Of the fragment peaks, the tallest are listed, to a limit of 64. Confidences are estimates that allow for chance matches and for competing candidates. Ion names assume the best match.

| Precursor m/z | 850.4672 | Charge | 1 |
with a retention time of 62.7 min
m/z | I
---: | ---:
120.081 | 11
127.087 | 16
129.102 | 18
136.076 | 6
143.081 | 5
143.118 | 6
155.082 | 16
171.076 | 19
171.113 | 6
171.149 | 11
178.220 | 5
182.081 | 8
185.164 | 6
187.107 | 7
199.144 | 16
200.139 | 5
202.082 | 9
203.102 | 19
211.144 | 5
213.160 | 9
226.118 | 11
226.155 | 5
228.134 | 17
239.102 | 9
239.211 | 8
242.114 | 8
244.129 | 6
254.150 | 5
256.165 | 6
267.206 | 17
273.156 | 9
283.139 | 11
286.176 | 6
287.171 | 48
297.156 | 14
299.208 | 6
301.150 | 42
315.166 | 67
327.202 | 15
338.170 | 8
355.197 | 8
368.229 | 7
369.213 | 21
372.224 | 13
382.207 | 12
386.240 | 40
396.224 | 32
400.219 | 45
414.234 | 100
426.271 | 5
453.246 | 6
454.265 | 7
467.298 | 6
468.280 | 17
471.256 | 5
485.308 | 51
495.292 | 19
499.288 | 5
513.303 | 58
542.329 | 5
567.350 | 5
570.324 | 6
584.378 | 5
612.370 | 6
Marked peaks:
338.170,y3+
187.107,b2+
244.129,b3+
301.150,b4+
414.234,b5+
513.303,b6+
570.324,b7+
283.139,b4-H2O+
396.224,b5-H2O+
495.292,b6-H2O+
273.156,a4+
386.240,a5+
485.308,a6+
542.329,a7+
202.082,internal SGG
228.134,internal GGI
315.166,internal SGGI
327.202,internal GGIV
136.076,imm. Y
Possible identities:
1. VSGGIVGYV (fair)
2. VVSGGIVGY (speculative)
Neutral mass: 849.460 Da

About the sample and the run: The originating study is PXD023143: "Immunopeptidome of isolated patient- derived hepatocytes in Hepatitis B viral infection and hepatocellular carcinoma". Material from Homo sapiens was analysed. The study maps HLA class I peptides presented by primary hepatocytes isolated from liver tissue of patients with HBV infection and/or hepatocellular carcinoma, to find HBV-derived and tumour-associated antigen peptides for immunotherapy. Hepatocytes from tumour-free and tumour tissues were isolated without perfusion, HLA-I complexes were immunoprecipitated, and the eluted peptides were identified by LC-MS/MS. The sample: extract: HLA-I bound peptides (immunoprecipitation). The spectra come from peptides that were not subjected to protease digestion. Acquisition details: instrument Orbitrap Fusion Lumos, fragmentation HCD.